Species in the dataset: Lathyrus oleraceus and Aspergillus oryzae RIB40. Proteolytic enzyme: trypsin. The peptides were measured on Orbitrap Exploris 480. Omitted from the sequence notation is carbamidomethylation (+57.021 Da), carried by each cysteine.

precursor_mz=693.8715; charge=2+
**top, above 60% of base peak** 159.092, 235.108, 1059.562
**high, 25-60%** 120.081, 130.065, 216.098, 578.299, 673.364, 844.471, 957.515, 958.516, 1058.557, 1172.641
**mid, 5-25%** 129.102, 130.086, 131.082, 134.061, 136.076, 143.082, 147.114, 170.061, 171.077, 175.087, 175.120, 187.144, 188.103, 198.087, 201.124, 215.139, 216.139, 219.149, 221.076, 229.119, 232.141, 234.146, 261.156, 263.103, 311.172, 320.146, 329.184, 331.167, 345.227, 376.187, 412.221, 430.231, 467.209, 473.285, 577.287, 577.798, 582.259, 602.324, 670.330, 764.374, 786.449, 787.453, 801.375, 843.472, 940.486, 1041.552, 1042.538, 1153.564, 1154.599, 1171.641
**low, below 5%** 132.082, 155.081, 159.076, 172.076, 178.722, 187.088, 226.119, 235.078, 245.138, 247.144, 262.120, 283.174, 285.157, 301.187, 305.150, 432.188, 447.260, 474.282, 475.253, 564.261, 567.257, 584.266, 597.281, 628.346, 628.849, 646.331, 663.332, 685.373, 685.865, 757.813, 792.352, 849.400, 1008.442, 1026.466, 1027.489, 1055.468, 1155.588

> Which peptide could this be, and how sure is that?
NTLTNGLAEQLGR (prob. 99%)

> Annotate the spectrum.
216.10  b2
673.36  y6
1058.56  y10
957.52  y9
188.10  a2
198.09  b2-H2O
843.47  y8
232.14  y2
602.32  y5
311.17  b3-H2O
473.29  y4
329.18  b3
412.22  b4-H2O
786.45  y7
1171.64  y11
940.49  y9-NH3
430.23  b4
345.23  y3
175.12  y1
285.16  int. NGL
628.85  y12-NH3++ 13C
628.35  y12-NH3++
584.27  b6-NH3
301.19  a3